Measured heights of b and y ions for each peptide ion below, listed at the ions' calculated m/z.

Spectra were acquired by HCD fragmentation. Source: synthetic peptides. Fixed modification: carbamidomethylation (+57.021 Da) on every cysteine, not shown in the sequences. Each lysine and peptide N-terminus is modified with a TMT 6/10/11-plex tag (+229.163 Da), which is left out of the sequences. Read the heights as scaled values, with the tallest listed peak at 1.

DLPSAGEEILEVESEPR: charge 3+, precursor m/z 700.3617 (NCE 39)
- {272.172, 1.00} y2
- {1028.510, 0.90} b8
- {845.400, 0.54} y7
- {716.357, 0.52} y6
- {958.484, 0.52} y8
- {458.281, 0.49} b2
- {713.403, 0.45} b5
- {770.425, 0.43} b6
- {899.467, 0.40} b7
- {617.289, 0.38} y5
- {488.246, 0.36} y4
- {642.366, 0.31} b4
- {175.119, 0.23} y1
- {345.197, 0.16} b1
- {1141.594, 0.15} b9
- {1071.568, 0.10} y9
- {401.214, 0.06} y3
- {555.334, 0.05} b3
- {1200.611, 0.03} y10
- {1254.678, 0.02} b10
- {1383.720, 0.02} b11

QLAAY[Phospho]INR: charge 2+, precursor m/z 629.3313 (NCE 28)
- {358.229, 1.00} b1
- {175.119, 0.95} y1
- {471.313, 0.73} b2
- {900.434, 0.70} y7
- {787.350, 0.69} y6
- {1083.544, 0.51} b7
- {856.417, 0.37} b5
- {613.387, 0.35} b4
- {969.501, 0.31} b6
- {542.350, 0.28} b3
- {716.313, 0.27} y5
- {289.162, 0.13} y2
- {402.246, 0.11} y3
- {645.276, 0.09} y4

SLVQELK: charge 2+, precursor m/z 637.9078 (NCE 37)
- {430.286, 1.00} b2
- {529.355, 0.96} b3
- {786.456, 0.92} b5
- {746.461, 0.90} y4
- {317.202, 0.89} b1
- {376.276, 0.84} y1
- {489.360, 0.79} y2
- {845.529, 0.73} y5
- {618.402, 0.66} y3
- {657.413, 0.49} b4
- {899.540, 0.40} b6
- {958.613, 0.36} y6

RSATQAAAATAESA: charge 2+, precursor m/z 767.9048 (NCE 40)
- {493.783, 1.00} b8^2
- {458.264, 0.78} b7^2
- {529.301, 0.68} b9^2
- {579.825, 0.26} b10^2
- {177.087, 0.17} y2
- {915.521, 0.14} b7
- {986.558, 0.12} b8
- {1057.595, 0.10} b9
- {679.865, 0.08} b12^2
- {844.484, 0.08} b6
- {615.344, 0.05} b11^2
- {773.447, 0.05} b5
- {1158.643, 0.04} b10
- {386.271, 0.03} b1
- {306.130, 0.02} y3
- {645.388, 0.02} b4
- {1229.680, 0.02} b11
- {473.303, 0.01} b2

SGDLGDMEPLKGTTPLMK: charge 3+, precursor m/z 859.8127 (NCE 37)
- {489.251, 1.00} b3
- {774.383, 0.93} b6
- {376.276, 0.79} y1
- {717.453, 0.79} y4
- {772.486, 0.68} y10^2
- {1034.466, 0.57} b8
- {976.570, 0.43} y7
- {801.434, 0.32} b11^2
- {507.316, 0.29} y2
- {905.424, 0.25} b7
- {902.527, 0.21} y12^2
- {317.202, 0.18} b1
- {602.335, 0.18} b4
- {667.418, 0.18} y8^2
- {818.501, 0.18} y5
- {880.469, 0.14} b13^2
- {919.548, 0.14} y6
- {930.992, 0.14} b14^2
- {659.356, 0.11} b5
- {1045.094, 0.11} y15^2
- {374.224, 0.07} b2
- {620.400, 0.07} y3
- {837.007, 0.07} y11^2
- {988.552, 0.07} y14^2
- {1036.061, 0.07} b16^2
- {1101.581, 0.07} b17^2
- {1244.603, 0.07} b10
- {829.945, 0.04} b12^2
- {1102.607, 0.04} y16^2
- {1131.118, 0.04} y17^2
- {1333.828, 0.04} y8

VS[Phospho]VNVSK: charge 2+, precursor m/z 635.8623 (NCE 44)
- {463.308, 1.00} y2
- {329.239, 0.91} b1
- {376.276, 0.75} y1
- {676.419, 0.37} y4
- {562.376, 0.35} y3
- {775.488, 0.16} y5
- {709.348, 0.02} b4

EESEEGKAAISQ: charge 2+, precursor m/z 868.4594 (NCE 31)
- {751.909, 1.00} b10^2
- {695.367, 0.86} b9^2
- {795.425, 0.52} b11^2
- {659.848, 0.28} b8^2
- {624.330, 0.17} b7^2
- {488.255, 0.15} b2
- {359.213, 0.14} b1
- {833.373, 0.14} b5
- {903.546, 0.13} y7
- {704.330, 0.10} b4
- {234.108, 0.08} y2
- {1248.663, 0.06} y10
- {1377.706, 0.06} y11
- {1032.589, 0.05} y8
- {147.076, 0.04} y1
- {575.287, 0.04} b3
- {624.835, 0.04} y10^2
- {1247.652, 0.03} b7
- {1389.726, 0.03} b9
- {489.267, 0.02} y5
- {890.394, 0.02} b6
- {1318.689, 0.02} b8

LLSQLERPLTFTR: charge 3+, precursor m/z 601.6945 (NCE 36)
- {734.420, 1.00} y6
- {175.119, 0.67} y1
- {535.332, 0.52} b7^2
- {671.429, 0.52} b4
- {690.924, 0.36} b10^2
- {445.764, 0.30} y7^2
- {730.915, 0.30} y12^2
- {814.982, 0.30} b12^2
- {764.458, 0.27} b11^2
- {343.254, 0.24} b1
- {456.338, 0.24} b2
- {543.370, 0.21} b3
- {784.513, 0.21} b5
- {524.283, 0.18} y4
- {913.556, 0.18} b6
- {674.373, 0.15} y11^2
- {367.713, 0.12} y6^2
- {640.400, 0.12} b9^2
- {637.367, 0.09} y5
- {276.167, 0.06} y2
- {423.235, 0.06} y3
- {566.827, 0.03} y9^2
- {630.857, 0.03} y10^2

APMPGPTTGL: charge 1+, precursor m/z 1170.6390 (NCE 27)
- {642.346, 1.00} y7
- {870.439, 0.59} y9
- {529.301, 0.58} b3
- {301.207, 0.16} b1
- {683.375, 0.13} b5
- {982.523, 0.10} b8
- {488.271, 0.07} y5
- {881.475, 0.06} b7
- {1039.544, 0.05} b9
- {398.260, 0.04} b2
- {773.386, 0.04} y8
- {545.293, 0.03} y6
- {626.353, 0.02} b4

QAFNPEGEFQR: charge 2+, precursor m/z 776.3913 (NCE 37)
- {690.377, 1.00} b4
- {358.229, 0.90} b1
- {429.266, 0.63} b2
- {175.119, 0.57} y1
- {636.310, 0.56} y5
- {862.405, 0.48} y7
- {576.334, 0.41} b3
- {450.246, 0.37} y3
- {1194.554, 0.37} y10
- {1102.537, 0.22} b8
- {1123.517, 0.21} y9
- {976.448, 0.18} y8
- {916.473, 0.14} b6
- {973.494, 0.11} b7
- {303.178, 0.08} y2
- {787.430, 0.04} b5
- {1249.605, 0.04} b9
- {579.289, 0.03} y4
- {765.353, 0.03} y6
- {562.262, 0.01} y9^2

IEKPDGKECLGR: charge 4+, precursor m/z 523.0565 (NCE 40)
- {524.792, 1.00} y7^2
- {521.321, 0.64} b5^2
- {175.119, 0.54} y1
- {639.036, 0.29} b11^3
- {415.281, 0.28} b3^2
- {528.990, 0.24} b8^3
- {630.832, 0.24} y9^2
- {472.297, 0.22} b2
- {343.254, 0.20} b1
- {582.334, 0.20} b9^3
- {582.991, 0.18} y11^3
- {505.255, 0.17} y4
- {485.976, 0.13} b7^3
- {539.976, 0.12} y10^3
- {1260.657, 0.09} y9
- {232.140, 0.07} y2
- {620.029, 0.07} b10^3
- {1048.577, 0.07} y7
- {634.298, 0.06} y5
- {345.224, 0.04} y3
- {873.982, 0.03} y11^2
- {496.281, 0.02} y6^2
- {549.832, 0.02} b6^2
- {1041.635, 0.02} b5
- {331.190, 0.01} y6^3